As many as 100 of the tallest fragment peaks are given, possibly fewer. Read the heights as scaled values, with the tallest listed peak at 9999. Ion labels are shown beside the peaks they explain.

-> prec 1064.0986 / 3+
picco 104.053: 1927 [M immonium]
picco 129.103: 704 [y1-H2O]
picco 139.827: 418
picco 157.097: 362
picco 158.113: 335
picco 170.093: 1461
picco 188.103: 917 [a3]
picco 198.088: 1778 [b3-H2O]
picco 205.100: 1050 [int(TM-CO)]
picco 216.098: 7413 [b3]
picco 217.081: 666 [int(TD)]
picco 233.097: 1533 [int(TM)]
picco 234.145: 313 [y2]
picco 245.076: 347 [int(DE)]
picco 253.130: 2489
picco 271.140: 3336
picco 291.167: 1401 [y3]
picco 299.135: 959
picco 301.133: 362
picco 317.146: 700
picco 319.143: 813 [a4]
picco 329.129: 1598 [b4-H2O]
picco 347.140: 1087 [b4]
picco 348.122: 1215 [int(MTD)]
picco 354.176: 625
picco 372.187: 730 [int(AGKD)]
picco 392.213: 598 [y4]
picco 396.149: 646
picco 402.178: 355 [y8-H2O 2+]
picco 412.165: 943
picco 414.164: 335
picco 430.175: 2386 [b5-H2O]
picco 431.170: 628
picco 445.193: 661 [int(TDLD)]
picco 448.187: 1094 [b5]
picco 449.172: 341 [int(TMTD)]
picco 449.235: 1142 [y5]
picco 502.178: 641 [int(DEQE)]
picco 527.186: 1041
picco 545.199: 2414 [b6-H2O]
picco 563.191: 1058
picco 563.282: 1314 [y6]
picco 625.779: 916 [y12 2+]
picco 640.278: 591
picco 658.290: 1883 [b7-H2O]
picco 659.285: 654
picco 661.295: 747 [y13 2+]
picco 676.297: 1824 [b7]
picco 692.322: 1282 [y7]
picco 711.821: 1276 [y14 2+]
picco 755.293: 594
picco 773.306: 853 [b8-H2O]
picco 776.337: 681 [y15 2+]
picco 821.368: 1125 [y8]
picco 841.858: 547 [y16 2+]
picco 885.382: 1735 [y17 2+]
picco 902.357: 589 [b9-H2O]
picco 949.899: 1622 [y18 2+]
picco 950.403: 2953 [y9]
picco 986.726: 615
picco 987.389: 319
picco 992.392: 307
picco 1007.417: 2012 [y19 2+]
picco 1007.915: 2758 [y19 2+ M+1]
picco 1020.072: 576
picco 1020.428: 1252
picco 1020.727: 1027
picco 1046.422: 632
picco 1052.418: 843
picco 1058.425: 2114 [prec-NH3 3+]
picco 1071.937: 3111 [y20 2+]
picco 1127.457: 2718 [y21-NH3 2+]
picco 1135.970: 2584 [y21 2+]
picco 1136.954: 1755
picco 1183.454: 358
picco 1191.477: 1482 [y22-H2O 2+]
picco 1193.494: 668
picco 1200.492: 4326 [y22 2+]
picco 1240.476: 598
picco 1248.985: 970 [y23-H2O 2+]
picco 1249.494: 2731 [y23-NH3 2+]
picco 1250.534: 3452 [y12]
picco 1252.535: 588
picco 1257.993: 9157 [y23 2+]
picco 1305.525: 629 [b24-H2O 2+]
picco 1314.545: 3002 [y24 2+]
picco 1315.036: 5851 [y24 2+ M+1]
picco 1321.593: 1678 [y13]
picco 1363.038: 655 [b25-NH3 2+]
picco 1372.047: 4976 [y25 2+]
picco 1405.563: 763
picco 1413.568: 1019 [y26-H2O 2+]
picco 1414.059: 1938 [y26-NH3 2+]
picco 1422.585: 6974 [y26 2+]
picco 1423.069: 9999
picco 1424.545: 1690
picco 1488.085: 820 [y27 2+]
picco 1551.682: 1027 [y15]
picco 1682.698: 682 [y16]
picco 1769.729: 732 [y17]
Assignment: GGTMTDLDEQEDESMETAGKDEEENGTGSK
Estimated probability: 99%
PTMs: none; Formula: C123H196N34O61S2; Calculated monoisotopic mass: 3189.2722 Da; Backbone bonds with an ion: 24 of 29; Source protein: SWI/SNF related BAF chromatin remodeling complex subunit C2 (SMARCC2, A0A8V1A2V3); Residues: 374-403; Species: Gallus gallus; Observed mass: 3189.274 Da

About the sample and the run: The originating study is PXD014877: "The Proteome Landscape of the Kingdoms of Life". Conditions of this sample: organism: Gallus gallus; fraction: high-pH fraction 7. Protein digestion was performed with trypsin. The spectra come from Q Exactive, and fragmentation was by HCD.